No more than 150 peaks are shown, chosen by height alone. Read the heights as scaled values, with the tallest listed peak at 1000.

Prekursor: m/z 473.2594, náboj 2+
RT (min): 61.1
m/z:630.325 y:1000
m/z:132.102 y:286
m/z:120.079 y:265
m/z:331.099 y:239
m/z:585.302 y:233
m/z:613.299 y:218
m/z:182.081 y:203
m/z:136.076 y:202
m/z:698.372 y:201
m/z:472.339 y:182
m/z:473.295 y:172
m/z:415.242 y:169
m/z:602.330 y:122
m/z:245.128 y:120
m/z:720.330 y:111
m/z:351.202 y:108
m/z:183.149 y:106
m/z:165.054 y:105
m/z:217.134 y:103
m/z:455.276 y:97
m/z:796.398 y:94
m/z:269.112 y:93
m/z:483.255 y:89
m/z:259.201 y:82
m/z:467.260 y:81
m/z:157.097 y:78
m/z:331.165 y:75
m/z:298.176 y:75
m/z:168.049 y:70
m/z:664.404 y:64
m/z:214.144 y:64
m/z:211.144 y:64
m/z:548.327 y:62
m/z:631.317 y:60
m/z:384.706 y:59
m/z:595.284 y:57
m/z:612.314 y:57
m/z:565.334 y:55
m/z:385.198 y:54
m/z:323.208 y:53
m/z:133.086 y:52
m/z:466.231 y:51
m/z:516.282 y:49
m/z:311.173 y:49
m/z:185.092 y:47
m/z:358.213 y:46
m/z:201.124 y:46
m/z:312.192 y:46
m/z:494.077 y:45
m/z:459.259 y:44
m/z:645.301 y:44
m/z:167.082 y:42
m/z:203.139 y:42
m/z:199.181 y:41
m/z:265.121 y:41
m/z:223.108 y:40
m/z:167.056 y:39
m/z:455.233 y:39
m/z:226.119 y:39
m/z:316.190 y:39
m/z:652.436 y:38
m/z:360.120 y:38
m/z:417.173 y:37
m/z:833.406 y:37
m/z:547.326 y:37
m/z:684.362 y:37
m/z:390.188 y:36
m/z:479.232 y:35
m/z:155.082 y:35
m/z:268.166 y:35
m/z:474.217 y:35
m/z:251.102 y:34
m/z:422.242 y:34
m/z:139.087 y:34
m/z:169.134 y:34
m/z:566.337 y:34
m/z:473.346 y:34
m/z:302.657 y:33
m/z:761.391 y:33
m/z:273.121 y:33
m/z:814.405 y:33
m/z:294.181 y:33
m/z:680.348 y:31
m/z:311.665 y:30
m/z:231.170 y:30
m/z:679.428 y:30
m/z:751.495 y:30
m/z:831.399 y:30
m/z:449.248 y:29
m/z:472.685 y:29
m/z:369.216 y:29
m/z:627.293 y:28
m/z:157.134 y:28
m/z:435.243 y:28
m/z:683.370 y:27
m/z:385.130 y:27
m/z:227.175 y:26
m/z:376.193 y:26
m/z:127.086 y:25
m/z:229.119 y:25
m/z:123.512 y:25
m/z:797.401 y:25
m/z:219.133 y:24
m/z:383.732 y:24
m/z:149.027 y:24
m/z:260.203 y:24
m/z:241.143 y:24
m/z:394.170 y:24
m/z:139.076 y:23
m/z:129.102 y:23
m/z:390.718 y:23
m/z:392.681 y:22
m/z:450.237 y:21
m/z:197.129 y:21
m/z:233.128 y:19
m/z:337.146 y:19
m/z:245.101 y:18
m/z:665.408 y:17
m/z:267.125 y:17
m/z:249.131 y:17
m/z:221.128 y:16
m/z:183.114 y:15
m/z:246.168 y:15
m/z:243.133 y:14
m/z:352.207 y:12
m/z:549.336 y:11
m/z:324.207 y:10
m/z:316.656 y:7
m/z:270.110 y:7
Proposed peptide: FPLTGNPSL (prob. 0.99)
Mods: none; Chemical formula: C44H68N10O13; Precursor mass error: +7.9 ppm; Bonds covered: 7 of 8; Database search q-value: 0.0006; Protein match: Proline and serine-rich protein 1 (PROSER1, Q86XN7); Protein positions: 707-715; Precursor neutral mass: 944.504 Da; Order not fixed by the main ion series: F1-P2
Peaks accounted for:
immonium F	120.079
y1	132.102
y2-H2O	201.124
a2	217.134
y2	219.133
b2	245.128
int. TGN	273.121
int. PLT-H2O	294.181
y3-H2O	298.176
int. PLT	312.192
y3	316.190
b3	358.213
b4	459.259
int. PLTGN	483.255
b5	516.282
a6	602.330
b6-H2O	612.314
b6-NH3	613.299
b6	630.325
y7-H2O	683.370
y7-NH3	684.362
b8-H2O	796.398
b8-H2O+i	797.401
b8	814.405

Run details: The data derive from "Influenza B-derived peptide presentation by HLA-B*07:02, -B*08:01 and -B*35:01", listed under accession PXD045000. Organism of origin: Homo sapiens. Recorded for this sample: strain: C1R.B*35:01; material: B-lymphoblastoid cells; genotype: transfected with HLA-B*35:01; treatment: uninfected; extract: HLA class I peptides immunopurified with W6/32 antibody; fraction: pool 1. The analysis was done without digesting the sample with a protease. MS/MS acquired on Q Exactive.